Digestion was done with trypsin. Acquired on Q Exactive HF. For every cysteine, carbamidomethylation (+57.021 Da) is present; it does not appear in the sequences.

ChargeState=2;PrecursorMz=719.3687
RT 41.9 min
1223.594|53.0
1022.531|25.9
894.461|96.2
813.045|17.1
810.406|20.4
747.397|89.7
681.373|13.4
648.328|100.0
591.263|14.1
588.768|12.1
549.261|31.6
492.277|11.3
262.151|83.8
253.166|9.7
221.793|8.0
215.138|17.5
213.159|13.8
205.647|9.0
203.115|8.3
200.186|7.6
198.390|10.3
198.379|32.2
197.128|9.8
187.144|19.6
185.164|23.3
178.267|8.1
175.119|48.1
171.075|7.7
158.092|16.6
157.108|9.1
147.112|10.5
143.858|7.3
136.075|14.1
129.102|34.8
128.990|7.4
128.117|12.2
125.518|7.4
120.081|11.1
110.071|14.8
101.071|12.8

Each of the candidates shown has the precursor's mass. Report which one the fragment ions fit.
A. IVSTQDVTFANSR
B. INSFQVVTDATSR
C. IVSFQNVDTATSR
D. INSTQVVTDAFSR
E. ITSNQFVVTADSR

Candidate E, ITSNQFVVTADSR.

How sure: 99%
Fragment assignments: 101.071 imm Q | 120.081 imm F | 157.108 y1-18 | 158.092 y1-17 | 175.119 y1 | 187.144 a2 | 197.128 b2-18 | 215.138 b2 | 262.151 y2 | 549.261 y5 | 648.328 y6 | 747.397 y7 | 894.461 y8 | 1022.531 y9 | 1223.594 y11